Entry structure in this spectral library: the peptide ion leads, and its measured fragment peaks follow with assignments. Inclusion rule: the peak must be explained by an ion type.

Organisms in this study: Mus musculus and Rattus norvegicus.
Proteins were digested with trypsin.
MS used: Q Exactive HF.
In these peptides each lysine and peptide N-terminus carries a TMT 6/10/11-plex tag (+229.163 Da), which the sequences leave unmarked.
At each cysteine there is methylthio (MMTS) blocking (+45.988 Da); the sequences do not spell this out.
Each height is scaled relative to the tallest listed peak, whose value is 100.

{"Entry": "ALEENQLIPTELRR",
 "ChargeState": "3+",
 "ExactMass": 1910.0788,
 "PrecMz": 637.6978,
 "data": [[158.091,9,"y1-NH3"],[175.118,43,"y1"],[181.096,11,"internal PT-H2O"],[199.106,9,"internal PT"],[230.169,100,"intact tag"],[273.210,20,"a1"],[301.205,49,"b1"],[386.225,25,"y6++"],[386.293,10,"a2"],[414.288,49,"b2"],[515.336,17,"a3"],[543.331,68,"b3"],[597.333,14,"internal PTELR"],[644.375,12,"a4"],[672.373,42,"b4"],[754.415,27,"y6-NH3"],[771.442,56,"y6"],[786.415,21,"b5"],[914.473,52,"b6"],[1027.558,32,"b7"],[1140.644,10,"b8"]]}
Assignment confidence: 99%